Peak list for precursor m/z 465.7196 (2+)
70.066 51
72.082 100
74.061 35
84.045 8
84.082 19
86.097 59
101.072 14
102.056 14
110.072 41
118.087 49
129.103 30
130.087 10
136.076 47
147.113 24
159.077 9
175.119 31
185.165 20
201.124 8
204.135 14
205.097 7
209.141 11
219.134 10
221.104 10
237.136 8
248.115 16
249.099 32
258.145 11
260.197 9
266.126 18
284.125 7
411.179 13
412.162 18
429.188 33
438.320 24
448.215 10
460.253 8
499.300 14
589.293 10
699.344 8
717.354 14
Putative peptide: QHYPEGTV (0.95)
Share of listed intensity explained: 61%
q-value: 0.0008
Protein match: Glyoxalase-like domain protein (SRIMR7_32695, A0ABY3ZAW7)
Organism: Streptomyces rimosus
Peaks accounted for: 118.087 y1; 219.134 y2; 266.126 b2; 429.188 b3; 201.124 y2-H2O; 258.145 y3-H2O; 248.115 b2-H2O; 249.099 b2-NH3; 411.179 b3-H2O; 412.162 b3-NH3; 101.072 a1; 159.077 internal-GT; 284.125 internal-PEG; 70.066 immonium P; 72.082 immonium V; 74.061 immonium T; 84.045 immonium E-H2O; 102.056 immonium E; 110.072 immonium H; 136.076 immonium Y

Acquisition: The analysed material came from Streptomyces rimosus subsp. rimosus. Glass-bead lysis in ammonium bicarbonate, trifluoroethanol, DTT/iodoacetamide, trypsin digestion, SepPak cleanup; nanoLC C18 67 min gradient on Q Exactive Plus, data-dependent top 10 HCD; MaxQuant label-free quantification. Conditions of this sample: material: cells. The proteins had been digested by trypsin. Where isotope peaks gave a fragment's charge, it was converted to its singly charged m/z.